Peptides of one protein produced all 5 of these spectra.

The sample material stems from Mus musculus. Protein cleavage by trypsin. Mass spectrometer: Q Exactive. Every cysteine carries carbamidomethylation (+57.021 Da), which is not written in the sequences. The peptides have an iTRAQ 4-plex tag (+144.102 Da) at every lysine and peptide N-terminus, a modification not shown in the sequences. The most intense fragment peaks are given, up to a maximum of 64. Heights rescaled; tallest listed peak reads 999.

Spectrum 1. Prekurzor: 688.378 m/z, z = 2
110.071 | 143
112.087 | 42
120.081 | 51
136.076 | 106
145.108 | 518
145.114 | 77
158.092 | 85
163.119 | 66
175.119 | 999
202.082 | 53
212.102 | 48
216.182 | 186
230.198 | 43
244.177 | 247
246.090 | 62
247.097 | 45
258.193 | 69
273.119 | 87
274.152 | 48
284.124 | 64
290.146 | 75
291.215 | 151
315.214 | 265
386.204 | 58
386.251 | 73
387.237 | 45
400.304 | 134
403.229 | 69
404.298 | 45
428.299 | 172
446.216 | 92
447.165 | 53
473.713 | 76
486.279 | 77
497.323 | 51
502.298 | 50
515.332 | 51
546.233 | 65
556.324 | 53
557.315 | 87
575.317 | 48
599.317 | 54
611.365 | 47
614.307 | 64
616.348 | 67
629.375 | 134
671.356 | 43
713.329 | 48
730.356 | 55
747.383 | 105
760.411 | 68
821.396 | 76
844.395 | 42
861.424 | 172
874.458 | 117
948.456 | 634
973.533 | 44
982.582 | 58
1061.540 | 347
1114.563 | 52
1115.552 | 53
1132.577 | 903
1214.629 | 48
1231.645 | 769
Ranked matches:
- VALSNMNVIDR (99%)
Ion assignments: 175.119: y1, 290.146: y2, 403.229: y3, 502.298: y4, 616.348: y5, 747.383: y6, 861.424: y7, 948.456: y8, 1061.540: y9, 1132.577: y10, 244.177: b1, 315.214: b2, 428.299: b3, 515.332: b4, 629.375: b5, 760.411: b6, 874.458: b7, 973.533: b8, 158.092: y1-NH3, 273.119: y2-NH3, 386.204: y3-NH3, 599.317: y5-NH3, 730.356: y6-NH3, 844.395: y7-NH3, 1114.563: y10-H2O, 1115.552: y10-NH3, 497.323: b4-H2O, 611.365: b5-H2O, 216.182: a1, 400.304: a3, 202.082: int(SN), 246.090: int(NM), 447.165: int(SNMN), 112.087: imm(R-NH3), 145.108: tag ion

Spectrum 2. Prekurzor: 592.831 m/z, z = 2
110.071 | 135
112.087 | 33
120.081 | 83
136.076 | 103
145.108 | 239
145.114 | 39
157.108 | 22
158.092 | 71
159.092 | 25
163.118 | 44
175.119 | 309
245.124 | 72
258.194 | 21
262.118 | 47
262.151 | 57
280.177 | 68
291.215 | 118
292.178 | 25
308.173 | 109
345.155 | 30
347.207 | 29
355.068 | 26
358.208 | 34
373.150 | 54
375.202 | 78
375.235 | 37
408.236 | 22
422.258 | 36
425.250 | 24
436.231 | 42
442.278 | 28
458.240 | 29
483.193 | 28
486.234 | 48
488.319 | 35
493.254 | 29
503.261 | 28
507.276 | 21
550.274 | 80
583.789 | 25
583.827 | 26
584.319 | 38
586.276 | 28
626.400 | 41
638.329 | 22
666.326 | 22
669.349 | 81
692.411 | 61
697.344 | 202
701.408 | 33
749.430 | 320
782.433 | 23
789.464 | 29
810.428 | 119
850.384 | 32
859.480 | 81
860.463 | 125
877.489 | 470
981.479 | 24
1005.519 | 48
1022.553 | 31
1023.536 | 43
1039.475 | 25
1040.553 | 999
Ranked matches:
- YQGGFLISR (99%)
Ion assignments: 175.119: y1, 262.151: y2, 375.235: y3, 488.319: y4, 692.411: y6, 749.430: y7, 877.489: y8, 308.173: b1, 436.231: b2, 493.254: b3, 550.274: b4, 697.344: b5, 810.428: b6, 157.108: y1-H2O, 158.092: y1-NH3, 245.124: y2-NH3, 358.208: y3-NH3, 859.480: y8-H2O, 860.463: y8-NH3, 280.177: a1, 408.236: a2, 669.349: a5, 782.433: a6, 583.827: prec-H2O^2, 584.319: prec-NH3^2, 262.118: int(GGF), 375.202: int(GGFL), 112.087: imm(R-NH3), 120.081: imm(F), 136.076: imm(Y), 145.108: tag ion

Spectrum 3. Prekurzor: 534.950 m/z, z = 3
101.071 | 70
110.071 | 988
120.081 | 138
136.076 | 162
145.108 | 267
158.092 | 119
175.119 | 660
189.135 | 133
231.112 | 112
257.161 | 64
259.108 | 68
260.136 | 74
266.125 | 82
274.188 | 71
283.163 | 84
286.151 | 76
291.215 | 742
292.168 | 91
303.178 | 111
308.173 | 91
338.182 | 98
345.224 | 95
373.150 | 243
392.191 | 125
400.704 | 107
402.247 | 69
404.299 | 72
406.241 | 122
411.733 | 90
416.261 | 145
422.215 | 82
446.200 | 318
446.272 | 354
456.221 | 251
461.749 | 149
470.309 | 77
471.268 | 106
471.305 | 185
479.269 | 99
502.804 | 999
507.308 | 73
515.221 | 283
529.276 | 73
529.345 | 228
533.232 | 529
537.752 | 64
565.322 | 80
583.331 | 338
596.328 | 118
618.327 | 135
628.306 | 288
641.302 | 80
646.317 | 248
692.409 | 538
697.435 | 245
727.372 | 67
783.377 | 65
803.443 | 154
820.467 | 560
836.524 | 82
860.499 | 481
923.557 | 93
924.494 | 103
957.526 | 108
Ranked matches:
- DADSIHQYLLQR (99%)
Ion assignments: 175.119: y1, 303.178: y2, 416.261: y3, 529.345: y4, 692.409: y5, 820.467: y6, 957.526: y7, 479.269: y7^2, 260.136: b1, 446.200: b3, 533.232: b4, 646.317: b5, 783.377: b6, 392.191: b6^2, 456.221: b7^2, 537.752: b8^2, 158.092: y1-NH3, 286.151: y2-NH3, 803.443: y6-NH3, 515.221: b4-H2O, 628.306: b5-H2O, 529.276: prec-NH3^3, 266.125: int(HQ), 338.182: int(SIH), 101.071: imm(Q), 110.071: imm(H), 136.076: imm(Y), 145.108: tag ion

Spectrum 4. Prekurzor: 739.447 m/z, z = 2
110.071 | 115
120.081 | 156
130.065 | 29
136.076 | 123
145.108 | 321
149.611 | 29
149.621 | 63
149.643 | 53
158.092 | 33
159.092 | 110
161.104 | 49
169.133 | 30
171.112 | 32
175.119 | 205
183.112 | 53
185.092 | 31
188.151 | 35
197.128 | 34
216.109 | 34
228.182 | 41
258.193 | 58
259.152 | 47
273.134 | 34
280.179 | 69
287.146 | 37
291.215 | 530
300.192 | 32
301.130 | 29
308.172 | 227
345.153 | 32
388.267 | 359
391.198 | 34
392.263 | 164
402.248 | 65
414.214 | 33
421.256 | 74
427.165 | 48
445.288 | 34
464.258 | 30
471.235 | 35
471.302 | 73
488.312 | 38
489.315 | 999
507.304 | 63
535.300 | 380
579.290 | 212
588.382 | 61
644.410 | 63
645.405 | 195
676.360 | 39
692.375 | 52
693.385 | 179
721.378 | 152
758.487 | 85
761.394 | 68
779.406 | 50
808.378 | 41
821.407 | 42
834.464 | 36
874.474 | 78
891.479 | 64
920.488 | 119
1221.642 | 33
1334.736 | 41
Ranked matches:
- ATFDISLVVPK (99%)
Ion assignments: 291.215: y1, 388.267: y2, 464.258: b3, 579.290: b4, 692.375: b5, 779.406: b6, 761.394: b6-H2O, 874.474: b7-H2O, 188.151: a1, 300.192: int(SLV), 120.081: imm(F), 145.108: tag ion

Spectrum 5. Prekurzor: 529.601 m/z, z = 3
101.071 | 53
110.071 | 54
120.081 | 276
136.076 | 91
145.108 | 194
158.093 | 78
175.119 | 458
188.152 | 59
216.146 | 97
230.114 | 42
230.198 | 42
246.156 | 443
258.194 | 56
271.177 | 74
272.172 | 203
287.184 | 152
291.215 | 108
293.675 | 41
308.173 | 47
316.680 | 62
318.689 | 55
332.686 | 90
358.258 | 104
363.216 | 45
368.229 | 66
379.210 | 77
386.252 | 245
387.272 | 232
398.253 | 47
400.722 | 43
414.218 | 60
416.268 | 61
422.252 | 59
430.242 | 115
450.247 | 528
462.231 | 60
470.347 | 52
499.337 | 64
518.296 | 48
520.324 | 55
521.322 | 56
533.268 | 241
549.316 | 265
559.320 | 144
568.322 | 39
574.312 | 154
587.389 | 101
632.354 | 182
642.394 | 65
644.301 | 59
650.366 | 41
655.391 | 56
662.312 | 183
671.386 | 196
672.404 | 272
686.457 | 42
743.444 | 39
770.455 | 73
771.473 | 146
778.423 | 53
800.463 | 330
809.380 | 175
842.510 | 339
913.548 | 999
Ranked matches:
- YAAVTQFEATDAR (99%)
Ion assignments: 175.119: y1, 246.156: y2, 462.231: y4, 533.268: y5, 662.312: y6, 809.380: y7, 308.173: b1, 379.210: b2, 450.247: b3, 549.316: b4, 650.366: b5, 778.423: b6, 158.093: y1-NH3, 644.301: y6-H2O, 632.354: b5-H2O, 422.252: a3, 521.322: a4, 101.071: imm(Q), 120.081: imm(F), 136.076: imm(Y), 145.108: tag ion

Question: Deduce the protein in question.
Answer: Puromycin-sensitive aminopeptidase (Npepps, Q11011).

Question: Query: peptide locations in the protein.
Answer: YAAVTQFEATDAR (174-186), ATFDISLVVPK (199-209), VALSNMNVIDR (212-222), YQGGFLISR (843-851), DADSIHQYLLQR (902-913).

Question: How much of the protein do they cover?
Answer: The sequence coverage is 56 of 920 residues, equal to 6%.